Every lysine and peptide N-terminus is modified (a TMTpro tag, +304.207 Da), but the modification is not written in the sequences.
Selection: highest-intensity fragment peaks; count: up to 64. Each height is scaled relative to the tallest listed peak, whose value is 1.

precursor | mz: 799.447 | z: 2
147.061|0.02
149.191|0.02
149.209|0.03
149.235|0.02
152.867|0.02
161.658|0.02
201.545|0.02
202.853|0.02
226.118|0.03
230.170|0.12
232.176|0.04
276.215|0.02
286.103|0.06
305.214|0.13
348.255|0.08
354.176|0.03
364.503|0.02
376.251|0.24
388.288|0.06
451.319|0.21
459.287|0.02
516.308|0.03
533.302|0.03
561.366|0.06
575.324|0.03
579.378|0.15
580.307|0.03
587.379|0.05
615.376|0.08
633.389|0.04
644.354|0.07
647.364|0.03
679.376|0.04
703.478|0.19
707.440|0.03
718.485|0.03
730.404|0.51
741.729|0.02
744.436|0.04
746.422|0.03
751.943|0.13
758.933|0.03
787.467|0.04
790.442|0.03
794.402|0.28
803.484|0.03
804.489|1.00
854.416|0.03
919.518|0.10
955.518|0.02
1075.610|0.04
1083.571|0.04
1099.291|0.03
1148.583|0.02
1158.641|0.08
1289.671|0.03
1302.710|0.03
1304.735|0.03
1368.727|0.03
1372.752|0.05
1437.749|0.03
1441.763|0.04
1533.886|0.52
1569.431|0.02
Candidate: AM(+15.99)GVDPQQK
Certainty: 99%
Formula: C56[13C]14H118N14[15N]4O21S
Monoisotopic mass: 1596.8791 Da
Explained intensity: 61%
Backbone bonds with an ion: 8 of 8
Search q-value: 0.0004
Observed mass: 1596.879 Da
Residues whose order the peaks leave open: none
Fragment matches: 226.118 is internal PQ, 305.214 is intact tag, 348.255 is a1, 354.176 is internal PQQ, 376.251 is b1, 451.319 is y1, 459.287 is b2-CH4SO, 516.308 is b3-CH4SO, 561.366 is y2-H2O, 579.378 is y2, 580.307 is b3, 615.376 is b4-CH4SO, 679.376 is b4, 707.440 is y3, 730.404 is b5-CH4SO, 787.467 is y4-NH3, 790.442 is p-H2O++, 794.402 is b5, 804.489 is y4, 919.518 is y5, 955.518 is b7-CH4SO, 1075.610 is y7, 1083.571 is b8-CH4SO, 1158.641 is y8-CH4SO

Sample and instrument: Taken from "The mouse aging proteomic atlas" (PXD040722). The biological source of the sample is Mus musculus. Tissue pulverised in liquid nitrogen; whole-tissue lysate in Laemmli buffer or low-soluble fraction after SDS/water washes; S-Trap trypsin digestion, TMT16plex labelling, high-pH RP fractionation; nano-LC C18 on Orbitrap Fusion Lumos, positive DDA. The sample: strain: C57BL/6J; genotype: wild type; mixed in run: ages 6, 15, 24 and 30 months. Protein digestion was performed with trypsin. Spectrometer: Orbitrap Fusion Lumos.